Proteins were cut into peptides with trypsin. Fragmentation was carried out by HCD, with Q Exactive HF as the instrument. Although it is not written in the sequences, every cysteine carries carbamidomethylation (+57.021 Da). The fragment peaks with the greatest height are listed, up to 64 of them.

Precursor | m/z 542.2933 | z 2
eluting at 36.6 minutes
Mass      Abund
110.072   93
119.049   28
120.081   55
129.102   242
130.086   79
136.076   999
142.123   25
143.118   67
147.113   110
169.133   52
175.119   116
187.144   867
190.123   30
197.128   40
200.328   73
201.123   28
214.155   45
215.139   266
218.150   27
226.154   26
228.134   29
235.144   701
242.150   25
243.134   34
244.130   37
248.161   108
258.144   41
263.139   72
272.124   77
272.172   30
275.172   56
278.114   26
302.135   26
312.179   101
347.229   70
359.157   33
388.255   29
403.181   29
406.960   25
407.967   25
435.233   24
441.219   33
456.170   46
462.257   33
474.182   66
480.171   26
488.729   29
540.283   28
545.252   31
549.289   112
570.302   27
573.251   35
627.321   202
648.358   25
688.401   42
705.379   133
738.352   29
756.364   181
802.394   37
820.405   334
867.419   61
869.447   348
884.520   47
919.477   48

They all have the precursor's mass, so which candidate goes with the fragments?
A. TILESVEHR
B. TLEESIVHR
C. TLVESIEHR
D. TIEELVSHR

A, TILESVEHR.

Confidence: 99%
Annotation:
  110.072 imm. H
  175.119 y1
  187.144 a2
  197.128 b2-H2O
  215.139 b2
  312.179 y2
  441.219 y3
  540.283 y4
  627.321 y5
  738.352 y6-H2O
  756.364 y6
  869.447 y7